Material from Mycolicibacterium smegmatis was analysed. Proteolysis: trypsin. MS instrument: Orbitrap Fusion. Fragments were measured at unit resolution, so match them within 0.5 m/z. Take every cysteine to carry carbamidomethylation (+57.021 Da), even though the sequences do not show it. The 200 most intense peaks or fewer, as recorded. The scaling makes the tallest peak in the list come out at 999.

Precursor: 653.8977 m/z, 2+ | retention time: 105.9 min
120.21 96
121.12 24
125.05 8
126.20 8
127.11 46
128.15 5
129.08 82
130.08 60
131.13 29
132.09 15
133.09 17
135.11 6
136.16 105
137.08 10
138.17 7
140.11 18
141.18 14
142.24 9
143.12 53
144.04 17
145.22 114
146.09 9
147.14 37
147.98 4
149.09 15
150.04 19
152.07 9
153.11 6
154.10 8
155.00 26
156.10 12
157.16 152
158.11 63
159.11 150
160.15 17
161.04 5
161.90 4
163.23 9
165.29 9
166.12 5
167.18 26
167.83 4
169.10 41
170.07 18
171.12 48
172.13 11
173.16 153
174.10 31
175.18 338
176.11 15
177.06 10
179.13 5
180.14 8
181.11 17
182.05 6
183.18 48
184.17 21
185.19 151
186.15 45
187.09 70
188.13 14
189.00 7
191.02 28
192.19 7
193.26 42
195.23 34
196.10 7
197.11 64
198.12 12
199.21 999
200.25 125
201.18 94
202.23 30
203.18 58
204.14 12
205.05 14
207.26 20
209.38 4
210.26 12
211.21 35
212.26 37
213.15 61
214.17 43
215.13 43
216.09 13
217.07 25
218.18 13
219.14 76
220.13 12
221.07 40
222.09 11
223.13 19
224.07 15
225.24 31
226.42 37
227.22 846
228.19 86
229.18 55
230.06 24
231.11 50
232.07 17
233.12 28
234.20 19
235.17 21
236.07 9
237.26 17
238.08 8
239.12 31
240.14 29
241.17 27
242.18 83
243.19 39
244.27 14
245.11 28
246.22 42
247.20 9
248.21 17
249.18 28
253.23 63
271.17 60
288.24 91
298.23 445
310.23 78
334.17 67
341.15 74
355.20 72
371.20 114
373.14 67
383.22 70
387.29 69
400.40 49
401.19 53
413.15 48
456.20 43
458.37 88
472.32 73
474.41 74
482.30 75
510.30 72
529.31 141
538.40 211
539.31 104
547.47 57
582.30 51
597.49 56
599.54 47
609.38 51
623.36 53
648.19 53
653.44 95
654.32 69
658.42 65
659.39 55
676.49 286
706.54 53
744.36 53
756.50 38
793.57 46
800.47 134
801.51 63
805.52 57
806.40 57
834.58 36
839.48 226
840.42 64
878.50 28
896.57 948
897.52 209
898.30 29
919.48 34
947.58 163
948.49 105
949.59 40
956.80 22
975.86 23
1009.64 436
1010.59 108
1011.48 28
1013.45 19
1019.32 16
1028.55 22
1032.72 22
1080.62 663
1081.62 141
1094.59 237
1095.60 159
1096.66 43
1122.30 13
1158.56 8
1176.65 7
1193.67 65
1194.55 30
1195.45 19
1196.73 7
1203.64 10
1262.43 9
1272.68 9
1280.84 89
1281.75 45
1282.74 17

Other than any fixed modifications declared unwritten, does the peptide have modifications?
No, none.

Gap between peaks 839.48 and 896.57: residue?
It works out to 57.09, which fits glycine (G) (residue mass 57.02).

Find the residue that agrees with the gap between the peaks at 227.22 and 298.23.
Here the gap is 71.01, a match for alanine (A) with its residue mass of 71.04.

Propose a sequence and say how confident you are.
#1 LLALGYFAAVLR (confidence 99%)

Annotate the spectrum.
120.21 = imm F; 136.16 = imm Y; 157.16 = y1-H2O; 175.18 = y1; 199.21 = a2; 227.22 = b2; 271.17 = y2-NH3; 288.24 = y2; 298.23 = b3; 387.29 = y3; 458.37 = y4; 529.31 = y5; 676.49 = y6; 839.48 = y7; 840.42 = y7 isotope; 896.57 = y8; 897.52 = y8 isotope; 1009.64 = y9; 1010.59 = y9 isotope; 1080.62 = y10; 1081.62 = y10 isotope; 1193.67 = y11; 1194.55 = y11 isotope

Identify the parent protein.
Transcriptional regulator, TetR family (MSMEI_4044, I7G4G5), residues 187 to 198; the same sequence is also encoded elsewhere (other genes: 1).